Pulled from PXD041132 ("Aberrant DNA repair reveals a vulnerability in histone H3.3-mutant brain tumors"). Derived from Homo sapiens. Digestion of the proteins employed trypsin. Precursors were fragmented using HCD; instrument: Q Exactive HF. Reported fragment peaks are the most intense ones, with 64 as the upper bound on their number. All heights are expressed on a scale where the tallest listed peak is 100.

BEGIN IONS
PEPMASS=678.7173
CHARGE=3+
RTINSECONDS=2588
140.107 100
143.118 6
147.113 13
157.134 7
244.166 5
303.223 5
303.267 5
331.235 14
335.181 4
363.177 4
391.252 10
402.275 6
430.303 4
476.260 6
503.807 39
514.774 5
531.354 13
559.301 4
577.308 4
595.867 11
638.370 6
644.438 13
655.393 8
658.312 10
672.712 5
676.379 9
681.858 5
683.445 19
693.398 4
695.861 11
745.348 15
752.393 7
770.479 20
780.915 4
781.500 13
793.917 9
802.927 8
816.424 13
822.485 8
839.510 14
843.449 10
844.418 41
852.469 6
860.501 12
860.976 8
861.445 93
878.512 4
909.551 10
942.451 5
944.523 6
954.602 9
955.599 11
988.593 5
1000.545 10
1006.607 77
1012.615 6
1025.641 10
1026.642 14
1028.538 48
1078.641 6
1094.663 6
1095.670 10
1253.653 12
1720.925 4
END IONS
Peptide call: AVSREDSVK(prop)PGAHLTVK(prop)K (highly likely, 90%)
Monoisotopic mass: 2033.1269 Da | Protein: Heterogeneous nuclear ribonucleoprotein A3 (HNRNPA3, P51991) | Observed mass: 2033.130 Da
Marked peaks: 147.11 -> y1 | 331.24 -> y2 | 430.30 -> y3 | 531.35 -> y4 | 644.44 -> y5 | 781.50 -> y6 | 391.25 -> y6++ | 909.55 -> y8 | 1006.61 -> y9 | 503.81 -> y9++ | 595.87 -> y10++ | 658.31 -> b6 | 745.35 -> b7 | 844.42 -> b8 | 1028.54 -> b9 | 514.77 -> b9++ | 1253.65 -> b12 | 695.86 -> b13++ | 752.39 -> b14++ | 802.93 -> b15++ | 852.47 -> b16++ | 944.52 -> b17++ | 988.59 -> y9-H2O | 793.92 -> b15-H2O++ | 843.45 -> b16-H2O++ | 143.12 -> a2 | 816.42 -> a8 | 1000.55 -> a9 | 672.71 -> precursor-H2O+++ | 363.18 -> int. PGAH | 476.26 -> int. PGAHL | 577.31 -> int. PGAHLT